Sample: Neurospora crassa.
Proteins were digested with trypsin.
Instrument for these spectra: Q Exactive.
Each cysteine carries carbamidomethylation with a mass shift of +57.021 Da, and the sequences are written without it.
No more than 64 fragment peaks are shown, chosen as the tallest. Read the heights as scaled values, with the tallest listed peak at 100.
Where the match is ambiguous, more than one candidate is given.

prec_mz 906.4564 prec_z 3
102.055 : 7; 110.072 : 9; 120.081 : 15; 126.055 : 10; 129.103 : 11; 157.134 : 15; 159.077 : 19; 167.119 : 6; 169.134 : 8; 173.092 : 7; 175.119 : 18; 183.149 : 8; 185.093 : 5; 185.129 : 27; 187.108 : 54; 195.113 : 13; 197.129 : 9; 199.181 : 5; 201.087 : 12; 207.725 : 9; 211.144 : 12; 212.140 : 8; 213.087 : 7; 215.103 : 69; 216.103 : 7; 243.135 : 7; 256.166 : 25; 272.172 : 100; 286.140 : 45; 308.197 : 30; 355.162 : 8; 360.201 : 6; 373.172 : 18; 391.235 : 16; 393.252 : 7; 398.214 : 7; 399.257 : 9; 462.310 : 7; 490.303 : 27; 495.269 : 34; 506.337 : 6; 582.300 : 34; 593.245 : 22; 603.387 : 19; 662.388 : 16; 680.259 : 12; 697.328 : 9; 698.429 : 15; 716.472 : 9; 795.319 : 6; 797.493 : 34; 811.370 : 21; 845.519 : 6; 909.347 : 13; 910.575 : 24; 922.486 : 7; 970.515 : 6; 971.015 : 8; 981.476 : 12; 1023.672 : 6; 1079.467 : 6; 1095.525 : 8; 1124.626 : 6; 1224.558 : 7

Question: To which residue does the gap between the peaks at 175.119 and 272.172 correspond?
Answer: With a residue mass of 97.053, proline (P) matches the gap of 97.053.

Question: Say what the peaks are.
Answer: imm. E at 102.06, internal-AS at 159.08, internal-PP-CO at 167.12, internal-PV-CO at 169.13, y1 at 175.12, internal-PL-CO at 183.15, internal-SP at 185.09, a2 at 187.11, internal-PP at 195.11, internal-PV at 197.13, internal-PL at 211.14, b2 at 215.10, internal-LE at 243.14, y2 at 272.17, b3 at 286.14, internal-PPL at 308.20, b4-H2O at 355.16, b4 at 373.17, internal-PPPV at 391.24, internal-PPVV at 393.25, y4-H3PO4 at 398.21, internal-PPPVV at 490.30, y5-H3PO4 at 495.27, internal-PPVVI at 506.34, y6-H3PO4 at 582.30, y5 at 593.25, internal-PPPVVI at 603.39, y7-H3PO4 at 697.33, y8-H3PO4 at 811.37, y8 at 909.35, y19-H3PO4++ at 970.52, y19-H3PO4++ isotope at 971.02, y10-H3PO4 at 981.48, y11-H3PO4 at 1095.53, y12-H3PO4 at 1224.56

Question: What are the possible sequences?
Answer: DVASPPLPPPVVILENGINDSPGS(ph)PR (very high)

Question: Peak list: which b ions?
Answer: b2, b3 and b4.

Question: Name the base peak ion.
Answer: mz=272.172; ion=y2; description=the last 2 residues (PR), charge 1+

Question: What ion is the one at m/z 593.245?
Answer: Peak at m/z 593.245, assigned y5: the last 5 residues (PGSPR), charge 1+.